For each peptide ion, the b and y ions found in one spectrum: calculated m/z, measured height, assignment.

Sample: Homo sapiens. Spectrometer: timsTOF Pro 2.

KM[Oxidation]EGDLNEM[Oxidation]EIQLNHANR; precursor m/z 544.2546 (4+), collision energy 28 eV
276.138	37	b2
289.162	42	y2
360.199	36	y3
362.696	73	y6^2+
426.725	58	y7^2+
483.267	28	y8^2+
497.258	39	y4
547.789	100	y9^2+
577.229	45	b5
611.301	26	y5
621.306	47	y10^2+
685.828	18	y11^2+
690.313	46	b6
724.385	22	y6
804.356	56	b7
852.443	68	y7
965.528	39	y8
1094.570	15	y9

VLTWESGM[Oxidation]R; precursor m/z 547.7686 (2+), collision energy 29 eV
314.207	100	b3
466.208	66	y4
595.250	82	y5
781.330	41	y6
882.377	95	y7
995.461	37	y8

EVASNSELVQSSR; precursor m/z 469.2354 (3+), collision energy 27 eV
345.201	26	y6^2+
349.183	20	y3
387.187	12	b4
477.242	100	y4
501.230	18	b5
510.259	17	y9^2+
576.310	32	y5
588.262	20	b6
689.394	37	y6
717.305	17	b7
818.437	10	y7
830.389	25	b8
905.469	31	y8
1019.512	18	y9